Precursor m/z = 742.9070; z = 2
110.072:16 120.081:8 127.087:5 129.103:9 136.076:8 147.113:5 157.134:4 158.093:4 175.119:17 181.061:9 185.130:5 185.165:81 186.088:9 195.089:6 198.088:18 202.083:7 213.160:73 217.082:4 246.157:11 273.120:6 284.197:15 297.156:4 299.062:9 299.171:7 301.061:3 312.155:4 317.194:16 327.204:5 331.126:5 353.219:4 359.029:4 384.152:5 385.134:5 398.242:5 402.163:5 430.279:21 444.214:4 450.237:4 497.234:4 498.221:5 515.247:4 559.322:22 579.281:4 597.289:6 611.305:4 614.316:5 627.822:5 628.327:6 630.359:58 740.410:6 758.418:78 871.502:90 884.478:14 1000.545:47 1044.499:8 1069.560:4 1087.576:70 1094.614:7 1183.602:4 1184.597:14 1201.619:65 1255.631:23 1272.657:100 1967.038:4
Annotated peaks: 175.119 is y1, 246.157 is y2, 317.194 is y3, 430.279 is y4, 559.322 is y5, 630.359 is y6, 758.418 is y7, 871.502 is y8, 1000.545 is y9, 1087.576 is y10, 1201.619 is y11, 1272.657 is y12, 213.160 is b2, 284.197 is b3, 398.242 is b4, 614.316 is b6, 158.093 is y1-NH3, 740.410 is y7-H2O, 1069.560 is y10-H2O, 1183.602 is y11-H2O, 1184.597 is y11-NH3, 1255.631 is y12-NH3, 627.822 is y12-H2O(2+), 597.289 is b6-NH3, 185.165 is a2, 157.134 is internal-LA-CO, 185.130 is internal-LA, 186.088 is internal-AN, 202.083 is internal-NS, 217.082 is internal-SE, 273.120 is internal-ANS, 299.171 is internal-LAN, 331.126 is internal-NSE, 402.163 is internal-ANSE, 628.327 is y12-H2O(2+) iso1
Putative IDs: {"VLANSELQAELAAR": "99%"}
Formula: C63H109N19O22
Calculated mass: 1483.7995 Da
Bond coverage: 12 of 13
Species: Enterobacter cloacae
Neutral mass: 1483.799 Da
Order taken from the database: V1-L2

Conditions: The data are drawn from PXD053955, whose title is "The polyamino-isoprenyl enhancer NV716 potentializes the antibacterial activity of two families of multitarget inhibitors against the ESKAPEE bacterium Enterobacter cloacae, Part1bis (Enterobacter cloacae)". The sample is from Enterobacter cloacae. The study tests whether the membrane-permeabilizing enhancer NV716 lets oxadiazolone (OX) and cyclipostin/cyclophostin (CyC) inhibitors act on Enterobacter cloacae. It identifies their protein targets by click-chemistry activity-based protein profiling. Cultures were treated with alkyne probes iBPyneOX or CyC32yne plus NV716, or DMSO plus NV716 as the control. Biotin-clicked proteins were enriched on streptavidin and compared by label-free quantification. Experimental condition: strain: ATCC 23355; material: cell lysate; extract: streptavidin enrichment of click-labelled proteins. The digesting enzyme was trypsin. Run on Q Exactive Plus. The peak lists were processed by MaxQuant, which moves fragments of known charge to their 1+ m/z.